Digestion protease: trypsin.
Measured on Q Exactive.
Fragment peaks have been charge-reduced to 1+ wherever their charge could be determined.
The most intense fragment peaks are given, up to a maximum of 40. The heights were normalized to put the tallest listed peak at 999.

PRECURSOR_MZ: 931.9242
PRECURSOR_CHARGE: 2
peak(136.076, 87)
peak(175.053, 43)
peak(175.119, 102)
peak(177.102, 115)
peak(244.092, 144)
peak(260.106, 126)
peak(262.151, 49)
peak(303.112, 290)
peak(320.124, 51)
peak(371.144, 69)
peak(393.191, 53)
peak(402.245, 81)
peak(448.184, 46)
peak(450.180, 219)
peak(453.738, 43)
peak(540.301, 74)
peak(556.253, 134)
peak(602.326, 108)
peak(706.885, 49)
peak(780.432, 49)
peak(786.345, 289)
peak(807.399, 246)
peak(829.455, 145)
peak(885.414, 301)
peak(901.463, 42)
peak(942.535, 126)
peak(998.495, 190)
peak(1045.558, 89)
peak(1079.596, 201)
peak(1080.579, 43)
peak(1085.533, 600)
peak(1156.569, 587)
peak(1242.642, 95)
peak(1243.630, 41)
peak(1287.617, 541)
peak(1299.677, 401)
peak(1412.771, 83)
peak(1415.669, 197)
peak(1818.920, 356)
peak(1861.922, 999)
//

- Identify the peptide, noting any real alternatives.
  GFDQQMASLVTEYMSR
Probability: 99%

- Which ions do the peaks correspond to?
  y1 (175.119), y2 (262.151), y3 (393.191), y4 (556.253), y6 (786.345), y7 (885.414), y8 (998.495), y9 (1085.533), y10 (1156.569), y11 (1287.617), y12 (1415.669), b3 (320.124), b4 (448.184), a2 (177.102), int(DQ) (244.092), int(QM) (260.106), immonium Y (136.076)

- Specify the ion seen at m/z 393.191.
  At m/z 393.191 the ion is y3, which denotes the last 3 residues (MSR), charge 1+.

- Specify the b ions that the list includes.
  b3 and b4.

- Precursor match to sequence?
  Calculation gives m/z 931.9242, hence an error of 0.0 ppm.

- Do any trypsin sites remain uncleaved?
  There are none.